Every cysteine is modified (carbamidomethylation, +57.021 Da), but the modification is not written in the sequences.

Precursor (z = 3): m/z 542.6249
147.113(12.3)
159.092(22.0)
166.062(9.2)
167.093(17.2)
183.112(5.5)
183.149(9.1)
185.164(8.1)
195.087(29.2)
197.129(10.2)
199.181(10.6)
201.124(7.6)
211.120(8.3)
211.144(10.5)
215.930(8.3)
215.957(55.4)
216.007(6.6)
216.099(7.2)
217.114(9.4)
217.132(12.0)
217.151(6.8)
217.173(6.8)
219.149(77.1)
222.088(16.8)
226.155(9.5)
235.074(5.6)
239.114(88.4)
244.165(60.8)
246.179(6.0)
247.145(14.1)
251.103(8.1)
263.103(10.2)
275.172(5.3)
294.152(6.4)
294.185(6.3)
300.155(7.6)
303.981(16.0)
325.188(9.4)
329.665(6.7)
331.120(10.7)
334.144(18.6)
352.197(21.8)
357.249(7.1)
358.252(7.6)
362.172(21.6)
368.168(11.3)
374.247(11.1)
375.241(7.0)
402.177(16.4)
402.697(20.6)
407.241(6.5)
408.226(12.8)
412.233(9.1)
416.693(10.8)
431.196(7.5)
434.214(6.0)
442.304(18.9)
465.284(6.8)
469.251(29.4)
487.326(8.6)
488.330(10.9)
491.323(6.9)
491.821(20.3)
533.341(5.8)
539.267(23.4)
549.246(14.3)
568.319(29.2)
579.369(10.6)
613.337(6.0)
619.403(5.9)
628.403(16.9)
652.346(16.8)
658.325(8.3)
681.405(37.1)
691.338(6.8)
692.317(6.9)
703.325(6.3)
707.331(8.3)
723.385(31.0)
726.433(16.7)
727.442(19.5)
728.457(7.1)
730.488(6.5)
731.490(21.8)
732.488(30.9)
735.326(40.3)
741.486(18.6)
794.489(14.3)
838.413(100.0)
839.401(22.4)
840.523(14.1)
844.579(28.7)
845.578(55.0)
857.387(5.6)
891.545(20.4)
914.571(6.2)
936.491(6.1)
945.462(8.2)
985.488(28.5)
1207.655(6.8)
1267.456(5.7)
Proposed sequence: THYFWPLLVGHQK, 99%
Monoisotopic mass: 1624.8514 Da
Error: +0.9 ppm
Protein: Leucine-rich PPR motif-containing protein, mitochondrial (LRPPRC, A0AAA9SR44)
Protein's organism: Bos taurus
Explained peaks: 239.114 b2+ | 735.326 b5+ | 681.405 y6+ | 469.251 y4+ | 568.319 y5+ | 159.092 imm W | 891.545 y8+ | 402.177 b3+ | 549.246 b4+ | 794.489 y7+ | 147.113 y1+ | 368.168 b5++ | 416.693 b6++ | 412.233 y3+ | 211.120 a2+ | 707.331 a5+ | 945.462 b7+ | 1207.655 y10-NH3+ | 407.241 int LVGH | 275.172 y2+
Probably mixed in: VFDAIMNFK, 2+, precursor 542.78. Ions: 247.145 b2+ | 362.172 b3+ | 408.226 y3+ | 539.267 y4+ | 652.346 y5+ | 723.385 y6+ | 838.413 y7+ | 985.488 y8+

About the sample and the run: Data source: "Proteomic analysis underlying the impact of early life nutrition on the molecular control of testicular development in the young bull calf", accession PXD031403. Material from Bos taurus was analysed. The sample: material: testes parenchyma. Digest: trypsin. Run on Q Exactive, fragmented with HCD.